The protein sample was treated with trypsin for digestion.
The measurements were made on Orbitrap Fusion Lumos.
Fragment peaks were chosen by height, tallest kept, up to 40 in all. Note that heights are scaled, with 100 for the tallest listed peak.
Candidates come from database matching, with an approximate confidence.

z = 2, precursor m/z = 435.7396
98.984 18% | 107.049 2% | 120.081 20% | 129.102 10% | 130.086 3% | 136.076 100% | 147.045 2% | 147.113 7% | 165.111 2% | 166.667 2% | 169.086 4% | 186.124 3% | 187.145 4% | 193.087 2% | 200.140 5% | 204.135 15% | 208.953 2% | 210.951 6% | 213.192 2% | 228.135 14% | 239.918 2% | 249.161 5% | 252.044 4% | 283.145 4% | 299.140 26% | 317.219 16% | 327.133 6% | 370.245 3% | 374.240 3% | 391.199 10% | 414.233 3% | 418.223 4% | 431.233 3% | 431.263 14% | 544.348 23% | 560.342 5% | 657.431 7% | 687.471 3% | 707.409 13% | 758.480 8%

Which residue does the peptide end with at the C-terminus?
Lysine (K)

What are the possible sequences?
1. YYINIGK 0.99

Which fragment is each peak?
{"129.10": "y1-H2O", "130.09": "y1-NH3", "136.08": "imm(Y)", "147.11": "y1", "186.12": "y2-H2O", "200.14": "int IN-CO", "204.14": "y2", "228.14": "int IN", "299.14": "a2", "317.22": "y3", "327.13": "b2", "391.20": "int YIN", "414.23": "y4-NH3", "431.26": "y4", "544.35": "y5", "707.41": "y6"}

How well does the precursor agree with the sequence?
Calculation gives m/z 435.7396, hence an error of -0.1 ppm.

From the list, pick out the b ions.
b2.